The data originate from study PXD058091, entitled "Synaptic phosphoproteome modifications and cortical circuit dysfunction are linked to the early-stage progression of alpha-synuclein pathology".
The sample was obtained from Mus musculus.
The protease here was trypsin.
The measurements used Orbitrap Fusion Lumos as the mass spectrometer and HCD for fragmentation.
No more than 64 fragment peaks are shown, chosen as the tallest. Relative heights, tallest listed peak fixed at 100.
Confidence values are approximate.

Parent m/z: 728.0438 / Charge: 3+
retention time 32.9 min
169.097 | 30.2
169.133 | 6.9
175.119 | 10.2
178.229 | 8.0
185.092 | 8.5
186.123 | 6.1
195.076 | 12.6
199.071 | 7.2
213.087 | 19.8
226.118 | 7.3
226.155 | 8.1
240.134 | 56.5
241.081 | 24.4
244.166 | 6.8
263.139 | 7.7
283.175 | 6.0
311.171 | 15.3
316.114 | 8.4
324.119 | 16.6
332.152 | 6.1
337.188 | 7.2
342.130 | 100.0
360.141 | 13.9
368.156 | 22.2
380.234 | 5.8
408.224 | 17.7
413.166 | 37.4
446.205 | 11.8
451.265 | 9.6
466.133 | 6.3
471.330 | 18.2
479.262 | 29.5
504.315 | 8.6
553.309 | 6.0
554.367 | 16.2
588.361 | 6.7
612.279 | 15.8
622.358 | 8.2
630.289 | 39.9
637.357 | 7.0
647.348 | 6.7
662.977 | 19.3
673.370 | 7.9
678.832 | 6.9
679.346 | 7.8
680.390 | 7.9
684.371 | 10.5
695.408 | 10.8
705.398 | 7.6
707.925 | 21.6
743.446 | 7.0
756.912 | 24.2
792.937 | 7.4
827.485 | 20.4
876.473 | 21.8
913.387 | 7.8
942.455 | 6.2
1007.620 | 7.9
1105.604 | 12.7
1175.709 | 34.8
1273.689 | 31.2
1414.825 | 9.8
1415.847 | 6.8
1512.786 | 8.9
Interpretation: (+42.01)-SETAPAAPAAPAPVEKT(+79.97)PVKK, probability 90%
Modifications: acetylation on the N-terminus and phosphorylation on T17; Molecular formula: C94H157N24O33P; Calculated monoisotopic mass: 2181.1083 Da; Precursor mass error: +0.6 ppm; Explained intensity: 62%; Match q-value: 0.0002; Species: Mus musculus; Precursor neutral mass: 2181.110 Da
Fragment matches: b3-H2O (342.130), int. APA (240.134), b4-H2O (413.166), y11-H3PO4 (1175.709), y11 (1273.689), int. AP (169.097), int. PAAPAA (479.262), b2-H2O (241.081), y14²⁺ (756.912), y17²⁺ (876.473), y14-H3PO4²⁺ (707.925), y17-H3PO4²⁺ (827.485), y4 (471.330), int. PAAPA (408.224), y5-H3PO4 (554.367), int. APAA (311.171), b3 (360.141), y9 (1105.604), y14-H3PO4 (1414.825), b16-H2O (1512.786), y9-H3PO4²⁺ (504.315), int. PAPVEK (622.358), y9-H3PO4 (1007.620), int. PAAP (337.188), y15-H3PO4²⁺ (743.446), y11²⁺ (637.357), y11-H3PO4²⁺ (588.361), y9²⁺ (553.309)